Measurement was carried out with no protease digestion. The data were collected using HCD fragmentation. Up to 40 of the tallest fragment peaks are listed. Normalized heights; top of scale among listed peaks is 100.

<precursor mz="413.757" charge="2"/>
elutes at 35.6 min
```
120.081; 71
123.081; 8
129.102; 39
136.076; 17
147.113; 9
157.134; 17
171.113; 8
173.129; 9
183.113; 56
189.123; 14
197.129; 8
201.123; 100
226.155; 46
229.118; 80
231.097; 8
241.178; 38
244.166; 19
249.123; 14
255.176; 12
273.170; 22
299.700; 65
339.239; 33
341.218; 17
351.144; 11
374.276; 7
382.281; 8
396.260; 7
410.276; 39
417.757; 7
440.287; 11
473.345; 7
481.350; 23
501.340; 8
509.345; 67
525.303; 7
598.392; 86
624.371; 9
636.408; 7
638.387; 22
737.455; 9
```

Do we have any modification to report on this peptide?
No, none.

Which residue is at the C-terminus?
A (alanine).

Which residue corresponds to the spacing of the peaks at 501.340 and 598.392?
Peak-to-peak difference 97.052; matches proline (P), residue mass 97.053.

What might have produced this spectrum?
LDPKIAVA - 90%

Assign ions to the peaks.
171.11: y2-H2O
189.12: y2
201.12: a2
229.12: b2
299.70: y6++
339.24: int PKI
410.28: int PKIA
501.34: y5
509.35: int PKIAV
598.39: y6
638.39: b6
737.46: b7

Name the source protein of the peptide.
Triosephosphate isomerase (Tpi1, P17751), residues 56 to 63.